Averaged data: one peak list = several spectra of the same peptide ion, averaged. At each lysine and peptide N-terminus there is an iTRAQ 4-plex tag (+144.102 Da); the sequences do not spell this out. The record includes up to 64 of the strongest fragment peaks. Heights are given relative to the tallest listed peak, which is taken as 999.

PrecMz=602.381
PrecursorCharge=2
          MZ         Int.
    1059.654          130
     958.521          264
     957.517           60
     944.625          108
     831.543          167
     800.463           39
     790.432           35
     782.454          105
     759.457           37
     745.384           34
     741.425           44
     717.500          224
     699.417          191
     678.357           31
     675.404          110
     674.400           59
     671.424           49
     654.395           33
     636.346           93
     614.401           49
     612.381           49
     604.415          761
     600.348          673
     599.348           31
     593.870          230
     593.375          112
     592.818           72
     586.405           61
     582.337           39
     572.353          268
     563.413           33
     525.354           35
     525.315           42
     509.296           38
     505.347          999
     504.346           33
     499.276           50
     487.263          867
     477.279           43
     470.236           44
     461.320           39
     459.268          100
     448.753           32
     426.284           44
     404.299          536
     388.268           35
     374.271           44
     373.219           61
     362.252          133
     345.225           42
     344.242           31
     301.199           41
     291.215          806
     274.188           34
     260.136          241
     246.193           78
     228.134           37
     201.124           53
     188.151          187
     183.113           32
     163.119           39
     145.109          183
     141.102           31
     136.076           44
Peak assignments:
y1+ 291.215
y2+ 404.299
y3+ 505.347
y4+ 604.415
y5+ 717.500
y6+ 831.543
y7+ 944.625
b1+ 260.136
b2+ 373.219
b3+ 487.263
b4+ 600.348
b5+ 699.417
b6+ 800.463
y1-NH3+ 274.188
y4-H2O+ 586.405
b3-NH3+ 470.236
b4-H2O+ 582.337
b6-H2O+ 782.454
a2+ 345.225
a3+ 459.268
a4+ 572.353
a5+ 671.424
prec-H2O++ 593.375
prec-NH3++ 593.870
int(VT-H2O) 183.113
int(VT) 201.124
int(LN) 228.134
cleaved tag 145.109
Candidate: DLNLVTLK - very strong
PTMs: only the fixed ones; Formula: C49[13C]6H98N12[15N]2O15; Calculated monoisotopic mass: 1202.7478 Da; Backbone bonds with an ion: 7 of 7

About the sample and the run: In terms of species, the sample is from Plasmodium falciparum. Fragmentation by HCD.